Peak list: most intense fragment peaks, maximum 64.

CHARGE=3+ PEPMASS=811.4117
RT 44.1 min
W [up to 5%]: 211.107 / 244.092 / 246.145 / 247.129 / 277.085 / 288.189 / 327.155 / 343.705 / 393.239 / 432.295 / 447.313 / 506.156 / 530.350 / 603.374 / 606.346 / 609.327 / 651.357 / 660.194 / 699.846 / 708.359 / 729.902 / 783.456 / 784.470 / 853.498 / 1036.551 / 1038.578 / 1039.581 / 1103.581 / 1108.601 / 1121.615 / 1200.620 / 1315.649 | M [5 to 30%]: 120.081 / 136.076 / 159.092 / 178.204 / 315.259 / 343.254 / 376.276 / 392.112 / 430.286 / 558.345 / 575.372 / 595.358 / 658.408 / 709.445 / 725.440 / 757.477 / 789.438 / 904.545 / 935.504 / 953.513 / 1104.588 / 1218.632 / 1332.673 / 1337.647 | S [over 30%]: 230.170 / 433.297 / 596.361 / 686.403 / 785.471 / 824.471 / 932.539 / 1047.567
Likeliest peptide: (+229.16)-ISQQVFDGNNM(+15.99)EDIYGK(+229.16) (0.99)
Modified residues: a TMT 6/10/11-plex tag on the N-terminus, oxidation on M11 and a TMT 6/10/11-plex tag on K17
Chemical formula: C100[13C]8H168N24[15N]2O35S
Theoretical neutral mass: 2431.2095 Da
Explained intensity: 82%
Backbone bonds with an ion: 16 of 16
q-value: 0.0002
From protein: Mannose-6-phosphate isomerase (Mpi, Q924M7)
Residues: 220-236
Organism: Mus musculus
Precursor neutral mass: 2431.213 Da
Order not fixed by the main ion series: none
What each peak is: 376.276 y1, 433.297 y2, 596.361 y3, 709.445 y4, 824.471 y5, 953.513 y6, 343.254 b1, 430.286 b2, 558.345 b3, 686.403 b4, 785.471 b5, 932.539 b6, 1047.567 b7, 1104.588 b8, 1218.632 b9, 1332.673 b10, 935.504 y6-H2O, 1036.551 y7-CH4SO, 1200.620 b9-H2O, 1315.649 b10-NH3, 315.259 a1, 530.350 a3, 658.408 a4, 757.477 a5, 904.545 a6, 277.085 M(+15.99)E internal, 392.112 M(+15.99)ED internal, 506.156 NM(+15.99)ED internal, 120.081 imm. F, 136.076 imm. Y, 230.170 cleaved tag

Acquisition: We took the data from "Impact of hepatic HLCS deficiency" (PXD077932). The sample originates from Mus musculus. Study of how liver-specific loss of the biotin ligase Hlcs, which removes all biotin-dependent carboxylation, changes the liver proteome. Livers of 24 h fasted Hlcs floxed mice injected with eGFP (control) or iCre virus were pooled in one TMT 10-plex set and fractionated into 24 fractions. Digestion: trypsin. The instrument in this experiment was Orbitrap Fusion Lumos; ions were fragmented by HCD.